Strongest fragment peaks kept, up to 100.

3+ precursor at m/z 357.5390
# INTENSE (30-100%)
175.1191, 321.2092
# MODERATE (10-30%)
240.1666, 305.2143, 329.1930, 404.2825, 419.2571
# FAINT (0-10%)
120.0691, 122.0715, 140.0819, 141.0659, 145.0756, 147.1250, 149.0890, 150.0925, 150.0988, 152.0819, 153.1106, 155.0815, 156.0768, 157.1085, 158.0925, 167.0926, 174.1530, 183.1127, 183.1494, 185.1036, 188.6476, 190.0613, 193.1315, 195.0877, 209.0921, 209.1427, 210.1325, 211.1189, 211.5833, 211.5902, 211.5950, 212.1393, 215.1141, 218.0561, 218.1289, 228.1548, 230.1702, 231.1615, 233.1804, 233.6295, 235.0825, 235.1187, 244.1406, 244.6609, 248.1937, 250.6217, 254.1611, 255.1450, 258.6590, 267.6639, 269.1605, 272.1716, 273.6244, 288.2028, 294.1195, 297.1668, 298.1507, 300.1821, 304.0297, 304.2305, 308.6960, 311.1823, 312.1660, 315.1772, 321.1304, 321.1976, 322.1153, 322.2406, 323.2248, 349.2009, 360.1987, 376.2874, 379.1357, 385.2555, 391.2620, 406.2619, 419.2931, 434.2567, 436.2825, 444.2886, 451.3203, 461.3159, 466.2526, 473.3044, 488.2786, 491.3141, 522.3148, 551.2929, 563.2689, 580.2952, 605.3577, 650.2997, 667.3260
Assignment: [TMTpro]-VSNHGPR
Match probability: 99%
Next best: nothing close
Calculated monoisotopic mass: 1069.5953 Da
Share of listed intensity explained: 33%
Cleavages seen: 6 of 6
Protein match: Hydroxyproline dehydrogenase (Prodh2, Q2V057)
Species: Rattus norvegicus
Measured neutral mass: 1069.595 Da
Stretches of unproven order: none
Peak identities: y1-18 157.11 | y1-17 158.09 | y1 175.12 | y4(2+) 233.63 | y2-18 254.16 | y2-17 255.15 | y2 272.17 | tag ion 305.21 | y3-18 311.18 | y3-17 312.17 | y3 329.19 | a1 376.29 | b1 404.28 | y4 466.25 | b2-18 473.30 | b2 491.31 | y5-17 563.27 | y5 580.30 | b3 605.36 | y6-17 650.30 | y6 667.33

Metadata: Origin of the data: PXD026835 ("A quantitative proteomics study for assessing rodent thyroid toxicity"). organism=Rattus norvegicus. Sample conditions: strain: Wistar (RjHan:WI), male; material: liver; fraction: 1. The proteins were cleaved with trypsin. Mass spectrometer: Q Exactive HF. Fragmentation method: HCD.